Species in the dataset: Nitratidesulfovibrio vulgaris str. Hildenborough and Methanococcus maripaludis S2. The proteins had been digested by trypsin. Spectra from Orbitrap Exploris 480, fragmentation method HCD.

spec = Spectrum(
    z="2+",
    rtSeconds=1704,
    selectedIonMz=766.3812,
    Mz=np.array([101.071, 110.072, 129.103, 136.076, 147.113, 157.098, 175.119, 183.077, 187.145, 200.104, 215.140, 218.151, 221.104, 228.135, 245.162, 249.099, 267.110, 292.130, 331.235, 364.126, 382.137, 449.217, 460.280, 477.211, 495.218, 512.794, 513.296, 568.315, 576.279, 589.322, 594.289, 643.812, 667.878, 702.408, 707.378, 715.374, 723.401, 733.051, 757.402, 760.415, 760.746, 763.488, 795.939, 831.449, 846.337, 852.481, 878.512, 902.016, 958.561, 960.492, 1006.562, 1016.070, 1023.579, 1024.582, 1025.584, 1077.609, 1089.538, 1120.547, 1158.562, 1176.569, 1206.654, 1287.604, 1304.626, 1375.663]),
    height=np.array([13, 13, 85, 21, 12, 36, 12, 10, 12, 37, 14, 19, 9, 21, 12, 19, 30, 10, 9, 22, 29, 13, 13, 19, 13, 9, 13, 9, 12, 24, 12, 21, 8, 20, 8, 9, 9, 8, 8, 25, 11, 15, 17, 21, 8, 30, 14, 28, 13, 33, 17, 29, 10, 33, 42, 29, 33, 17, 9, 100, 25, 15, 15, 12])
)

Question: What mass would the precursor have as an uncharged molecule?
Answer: 1530.748 Da = 2 × (m/z − 1.00728).

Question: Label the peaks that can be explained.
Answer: 101.071: immonium Q; 129.103: a_2; 147.113: y_1; 157.098: b_2; 218.151: y_2; 228.135: b_3; 331.235: y_3; 460.280: y_4; 589.322: y_5; 643.812: y_11-H2O++; 702.408: y_6; 831.449: y_7; 960.492: y_8; 1089.538: y_9; 1158.562: y_10-H2O; 1176.569: y_10; 1287.604: y_11-NH3; 1304.626: y_11; 1375.663: y_12

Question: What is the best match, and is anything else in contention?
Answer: GVAQSEEEIEEIAK [almost certain]

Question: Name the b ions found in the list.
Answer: b2 and b3.

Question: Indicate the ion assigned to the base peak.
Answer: It is y_10 at m/z 1176.569: the last 10 residues (SEEEIEEIAK), charge 1+.